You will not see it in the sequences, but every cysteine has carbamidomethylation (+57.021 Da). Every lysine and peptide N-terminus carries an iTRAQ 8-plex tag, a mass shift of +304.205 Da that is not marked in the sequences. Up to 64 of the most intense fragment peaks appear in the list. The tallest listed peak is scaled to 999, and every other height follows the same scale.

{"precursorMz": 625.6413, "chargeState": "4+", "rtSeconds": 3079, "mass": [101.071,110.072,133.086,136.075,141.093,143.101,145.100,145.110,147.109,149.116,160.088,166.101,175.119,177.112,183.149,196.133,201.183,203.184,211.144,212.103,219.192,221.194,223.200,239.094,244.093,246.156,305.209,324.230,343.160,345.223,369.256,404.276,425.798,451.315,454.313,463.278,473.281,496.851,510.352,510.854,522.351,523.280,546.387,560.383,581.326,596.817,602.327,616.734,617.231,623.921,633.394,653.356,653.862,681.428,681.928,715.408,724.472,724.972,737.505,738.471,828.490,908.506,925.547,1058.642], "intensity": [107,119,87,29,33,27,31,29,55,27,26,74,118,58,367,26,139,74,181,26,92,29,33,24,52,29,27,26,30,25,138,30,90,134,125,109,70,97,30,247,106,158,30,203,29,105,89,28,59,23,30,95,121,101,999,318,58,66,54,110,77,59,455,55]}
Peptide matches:
  KIGLVQDLVPILEQVAR | 99%
Mods: only the fixed ones
Theoretical neutral mass: 2498.5410 Da
Error: -1.9 ppm
Bonds covered: 15 of 16
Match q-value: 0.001
Organism: Microcystis aeruginosa
Order not shown by the fragments: Q6-D7
Fragment ions: 101.071 imm. Q, 175.119 y1, 183.149 int. PI-CO, 211.144 int. PI, 244.093 int. QD, 246.156 y2, 305.209 whole tag, 324.230 int. PIL, 343.160 int. VQD, 345.223 y3, 369.256 b1²⁺, 425.798 b2²⁺, 454.313 b3²⁺, 463.278 y8²⁺, 473.281 y4, 510.854 b4²⁺, 560.383 b5²⁺, 581.326 int. PILEQ, 602.327 y5, 681.928 b7²⁺, 715.408 y6, 737.505 b1, 738.471 b8²⁺, 828.490 y7, 908.506 y8-NH3, 925.547 y8

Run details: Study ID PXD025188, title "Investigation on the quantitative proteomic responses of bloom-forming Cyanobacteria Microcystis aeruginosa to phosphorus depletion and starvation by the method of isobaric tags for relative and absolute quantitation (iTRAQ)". The biological source of the sample is Microcystis aeruginosa. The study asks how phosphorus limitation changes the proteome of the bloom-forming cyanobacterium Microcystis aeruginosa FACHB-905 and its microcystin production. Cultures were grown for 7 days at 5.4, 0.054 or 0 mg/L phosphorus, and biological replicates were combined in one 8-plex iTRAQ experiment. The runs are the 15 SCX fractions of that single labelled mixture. The sample: strain: FACHB-905; material: cells; medium: BG-11 with varied phosphorus; time: 7 days; mixed conditions: phosphorus 5.4 mg/L (2 replicates), 0.054 mg/L (3 replicates), 0 mg/L (3 replicates); fraction: SCX fraction 10. Enzyme used for proteolysis: trypsin. Fragmentation: HCD; instrument: Q Exactive HF.